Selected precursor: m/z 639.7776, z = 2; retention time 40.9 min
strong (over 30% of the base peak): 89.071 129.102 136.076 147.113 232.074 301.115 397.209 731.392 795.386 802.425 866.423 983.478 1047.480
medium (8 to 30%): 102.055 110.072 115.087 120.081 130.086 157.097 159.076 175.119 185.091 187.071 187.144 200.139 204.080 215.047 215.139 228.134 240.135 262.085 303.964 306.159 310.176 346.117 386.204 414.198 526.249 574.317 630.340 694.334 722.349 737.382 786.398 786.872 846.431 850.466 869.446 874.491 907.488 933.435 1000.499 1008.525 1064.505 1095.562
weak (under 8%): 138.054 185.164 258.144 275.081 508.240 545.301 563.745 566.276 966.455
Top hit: AC[Carbamidomethyl]NM[Oxidation]FLESYK, confident
Modifications: carbamidomethylation on C2 and oxidation on M4
Theoretical neutral mass: 1277.5420 Da
Precursor mass error: -1.1 ppm
Explained intensity: 40%
Protein: Ryanodine receptor 1 (Ryr1, E9PZQ0)
Organism: Mus musculus
Measured neutral mass: 1277.541 Da
Peak labels: 147.113 (y1); 310.176 (y2); 397.209 (y3); 526.249 (y4); 786.398 (y6); 933.435 (y7); 1047.480 (y8); 232.074 (b2); 346.117 (b3); 129.102 (y1-H2O); 130.086 (y1-NH3); 508.240 (y4-H2O); 983.478 (y8-CH4SO); 204.080 (a2); 102.055 (imm(E)); 120.081 (imm(F)); 136.076 (imm(Y))

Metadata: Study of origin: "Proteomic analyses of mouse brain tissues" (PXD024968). Sample organism: Mus musculus. Protease for the digest: trypsin. Instrument and fragmentation method: Q Exactive HF, HCD.